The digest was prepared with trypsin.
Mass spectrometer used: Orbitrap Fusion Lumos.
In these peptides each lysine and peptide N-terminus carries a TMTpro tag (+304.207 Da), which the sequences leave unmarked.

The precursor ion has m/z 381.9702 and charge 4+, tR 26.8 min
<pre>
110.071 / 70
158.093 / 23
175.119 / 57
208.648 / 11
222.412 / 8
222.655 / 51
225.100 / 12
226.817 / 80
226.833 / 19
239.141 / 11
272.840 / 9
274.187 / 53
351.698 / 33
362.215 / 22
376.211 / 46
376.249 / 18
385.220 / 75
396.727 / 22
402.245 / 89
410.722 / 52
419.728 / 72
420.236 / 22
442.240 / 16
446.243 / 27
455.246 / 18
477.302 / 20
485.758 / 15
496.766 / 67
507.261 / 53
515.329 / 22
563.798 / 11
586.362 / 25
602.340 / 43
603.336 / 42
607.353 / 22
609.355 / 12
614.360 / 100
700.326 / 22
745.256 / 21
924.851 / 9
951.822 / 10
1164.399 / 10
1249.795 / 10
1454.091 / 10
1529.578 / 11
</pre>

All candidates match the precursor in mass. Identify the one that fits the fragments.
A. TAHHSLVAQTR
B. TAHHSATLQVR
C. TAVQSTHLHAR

B: TAHHSATLQVR. Match counts for b and y ions: 5 for A, 9 for B and 2 for C.

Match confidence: high
Annotation:
110.07,immonium H
158.09,y1-17
175.12,y1
225.10,int(HS)
274.19,y2
376.21,b4(2+)
385.22,y3-17
402.25,y3
410.72,b5-18(2+)
419.73,b5(2+)
446.24,b6-18(2+)
455.25,b6(2+)
477.30,b2
496.77,b7-18(2+)
515.33,y4
586.36,a3
614.36,b3